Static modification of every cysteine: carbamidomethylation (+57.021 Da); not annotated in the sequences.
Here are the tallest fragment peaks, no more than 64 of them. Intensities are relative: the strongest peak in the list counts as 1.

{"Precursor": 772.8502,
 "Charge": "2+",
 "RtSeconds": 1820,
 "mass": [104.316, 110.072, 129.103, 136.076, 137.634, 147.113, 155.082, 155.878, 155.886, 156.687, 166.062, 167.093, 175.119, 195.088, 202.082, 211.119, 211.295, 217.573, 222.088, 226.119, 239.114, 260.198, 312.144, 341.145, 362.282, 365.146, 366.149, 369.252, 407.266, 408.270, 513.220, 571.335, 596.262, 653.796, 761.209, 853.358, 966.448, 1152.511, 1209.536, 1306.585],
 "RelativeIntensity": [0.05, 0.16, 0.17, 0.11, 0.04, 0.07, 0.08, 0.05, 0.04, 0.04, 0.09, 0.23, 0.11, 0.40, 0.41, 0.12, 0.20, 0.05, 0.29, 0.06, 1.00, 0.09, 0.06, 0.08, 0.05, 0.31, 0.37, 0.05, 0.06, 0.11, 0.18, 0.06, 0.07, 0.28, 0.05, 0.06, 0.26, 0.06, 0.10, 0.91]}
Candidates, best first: {"THPGADLQENFCR": 0.99}
Modifications: only the fixed ones | Elemental formula: C64H97N21O22S | Cleavages seen: 7 of 12 | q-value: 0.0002 | Protein: Prothrombin (F2, P00734) | Protein's organism: Homo sapiens | Peptide ends: one end was not made by the enzyme | Residues the ladder does not order: T1-H2, A5-D6, Q8-E9, N10-C12
Annotation:
110.072 → imm(H)
155.082 → internal PG
175.119 → y(1)+
211.119 → a(2)+
226.119 → internal PGA
239.114 → b(2)+
341.145 → internal PGAD
596.262 → y(4)+
653.796 → y(11)++
853.358 → y(6)+
966.448 → y(7)+
1152.511 → y(9)+
1209.536 → y(10)+
1306.585 → y(11)+

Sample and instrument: Sample origin: Homo sapiens. Recorded for this sample: material: brain microvessels; extract: tryptic peptides (FASP). Digested with trypsin. Spectra from Q Exactive HF, fragmentation method HCD.